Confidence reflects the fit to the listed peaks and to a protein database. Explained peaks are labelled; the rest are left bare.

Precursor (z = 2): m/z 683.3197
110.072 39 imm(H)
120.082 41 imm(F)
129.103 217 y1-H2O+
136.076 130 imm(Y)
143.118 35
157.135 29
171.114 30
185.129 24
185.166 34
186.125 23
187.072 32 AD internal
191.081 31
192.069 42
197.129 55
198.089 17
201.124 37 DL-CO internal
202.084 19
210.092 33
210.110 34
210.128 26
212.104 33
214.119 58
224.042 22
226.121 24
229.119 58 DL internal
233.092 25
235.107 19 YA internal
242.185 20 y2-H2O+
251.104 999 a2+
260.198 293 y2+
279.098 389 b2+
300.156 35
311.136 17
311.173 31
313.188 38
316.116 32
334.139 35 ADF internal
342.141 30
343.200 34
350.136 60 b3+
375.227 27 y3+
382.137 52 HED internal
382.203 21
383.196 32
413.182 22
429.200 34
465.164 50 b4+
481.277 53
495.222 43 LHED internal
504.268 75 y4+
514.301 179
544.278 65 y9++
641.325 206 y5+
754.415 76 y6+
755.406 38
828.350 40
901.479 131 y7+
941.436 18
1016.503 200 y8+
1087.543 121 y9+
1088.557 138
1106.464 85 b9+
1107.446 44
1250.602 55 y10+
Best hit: DYADFLHEDLK, 99%
Modifications: none; Elemental formula: C62H88N14O21; Monoisotopic mass: 1364.6248 Da; Precursor mass error: +0.0 ppm; Intensity explained: 71%; Backbone bonds with an ion: 9 of 10; Species: Bacillus subtilis; Neutral mass: 1364.625 Da; Stretches of unproven order: L10-K11

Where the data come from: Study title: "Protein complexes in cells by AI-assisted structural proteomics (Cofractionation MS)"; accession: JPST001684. The sample was prepared from Bacillus subtilis subsp. subtilis str. 168. Experimental condition: strain: 168. enzyme=trypsin. Acquisition was done on Q Exactive.